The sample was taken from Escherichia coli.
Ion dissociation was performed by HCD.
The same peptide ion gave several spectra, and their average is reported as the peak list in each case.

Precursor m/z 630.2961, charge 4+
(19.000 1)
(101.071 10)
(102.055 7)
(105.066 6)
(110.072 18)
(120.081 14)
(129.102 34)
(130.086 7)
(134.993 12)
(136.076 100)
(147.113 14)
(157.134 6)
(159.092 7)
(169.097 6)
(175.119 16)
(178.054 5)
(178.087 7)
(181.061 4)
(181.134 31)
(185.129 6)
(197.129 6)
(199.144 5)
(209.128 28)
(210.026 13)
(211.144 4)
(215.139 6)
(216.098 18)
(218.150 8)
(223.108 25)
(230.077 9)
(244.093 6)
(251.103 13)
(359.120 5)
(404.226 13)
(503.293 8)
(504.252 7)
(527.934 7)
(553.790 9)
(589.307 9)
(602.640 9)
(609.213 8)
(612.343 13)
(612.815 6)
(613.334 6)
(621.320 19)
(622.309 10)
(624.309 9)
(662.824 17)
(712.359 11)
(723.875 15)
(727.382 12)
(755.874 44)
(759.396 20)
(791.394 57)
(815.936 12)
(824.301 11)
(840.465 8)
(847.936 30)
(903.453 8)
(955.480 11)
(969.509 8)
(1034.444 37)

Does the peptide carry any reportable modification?
Yes. Modification(s): oxidation on M12.

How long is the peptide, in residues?
Number of residues: 22.

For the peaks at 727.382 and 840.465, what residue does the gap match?
A difference of 113.083 is observed; it matches leucine or isoleucine (L/I), residue mass 113.084.

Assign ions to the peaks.
y1 +R at 175.119; y3 +TQ at 404.226; y4 +V at 503.293; y6 +SH at 727.382; y7 +I at 840.465; y8 +E at 969.509; y9^2 +H at 553.790; y10^2 +A at 589.307; y11^2 +M[Oxidation] at 662.824; y12^2 +V at 712.359; y13^2 +S at 755.874; y13^3 at 504.252; y14^2 +A at 791.394; y14^3 at 527.934; y15^2 +L at 847.936; y17^2 +SQ at 955.480; b2 +YS at 251.103; b5 +DNE at 609.213; b7 +SQ at 824.301; y13-CH4SO^2 at 723.875; y14-CH4SO^2 at 759.396; y15-CH4SO^2 at 815.936; y16-NH3^2 at 903.453; a2 at 223.108; int(LA-CO) at 157.134; int(LA) at 185.129; int(SQ) at 216.098; int(DN) at 230.077; int(NE) at 244.093; int(DNE) at 359.120; imm(Q) at 101.071; imm(E) at 102.055; imm(H) at 110.072; imm(Y) at 136.076

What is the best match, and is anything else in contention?
* YSDNESQLASVM[Oxidation]AHEISHVTQR	almost certain, 99%

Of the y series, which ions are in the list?
y1, y3, y4, y6, y7, y8, y9, y10, y11, y12, y13, y14, y15 and y17.

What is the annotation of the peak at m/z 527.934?
m/z 527.934 is identified as y14^3, representing the last 14 residues (ASVMAHEISHVTQR), charge 3+.